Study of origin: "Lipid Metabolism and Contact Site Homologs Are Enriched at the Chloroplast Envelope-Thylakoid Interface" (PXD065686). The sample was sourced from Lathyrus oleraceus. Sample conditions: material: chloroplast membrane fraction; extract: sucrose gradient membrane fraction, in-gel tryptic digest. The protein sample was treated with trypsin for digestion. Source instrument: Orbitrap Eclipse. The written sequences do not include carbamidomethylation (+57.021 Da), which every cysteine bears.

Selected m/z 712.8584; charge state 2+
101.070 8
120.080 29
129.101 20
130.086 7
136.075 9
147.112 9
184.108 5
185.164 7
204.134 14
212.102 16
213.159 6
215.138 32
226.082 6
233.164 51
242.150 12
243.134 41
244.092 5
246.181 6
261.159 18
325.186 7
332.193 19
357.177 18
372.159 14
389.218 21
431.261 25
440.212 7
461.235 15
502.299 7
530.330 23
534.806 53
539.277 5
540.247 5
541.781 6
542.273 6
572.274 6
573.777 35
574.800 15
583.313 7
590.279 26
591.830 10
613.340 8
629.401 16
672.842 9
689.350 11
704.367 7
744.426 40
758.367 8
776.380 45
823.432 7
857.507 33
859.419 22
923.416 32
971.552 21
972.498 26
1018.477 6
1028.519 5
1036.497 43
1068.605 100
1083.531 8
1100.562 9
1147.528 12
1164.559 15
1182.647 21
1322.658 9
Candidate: FLQLM(ox)SVEEGAGK
How sure: 99%
Precursor mass error: +0.4 ppm; Stretches of unproven order: F1-L2, G10-A11
Labelled peaks:
101.070 imm(Q)
120.080 imm(F)
129.101 y1-18
130.086 y1-17
147.112 y1
204.134 y2
233.164 a2
261.159 b2
332.193 y4
389.218 b3
461.235 y5
502.299 b4
572.274 y6-18
573.777 y11-18^2
590.279 y6
689.350 y7
758.367 y8-18
776.380 y8
859.419 y9-64
923.416 y9
972.498 y10-64
1018.477 y10-18
1036.497 y10
1100.562 y11-64
1147.528 y11-17
1164.559 y11
Likely co-fragmented peptide: LENPNLDVVGGAVK, 2+, precursor 712.89. Ions: b2 243.134, y2 246.181, b3 357.177, y5 431.261, y6 530.330, y7 629.401, y8 744.426, y9 857.507, y10 971.552, y11 1068.605, y12 1182.647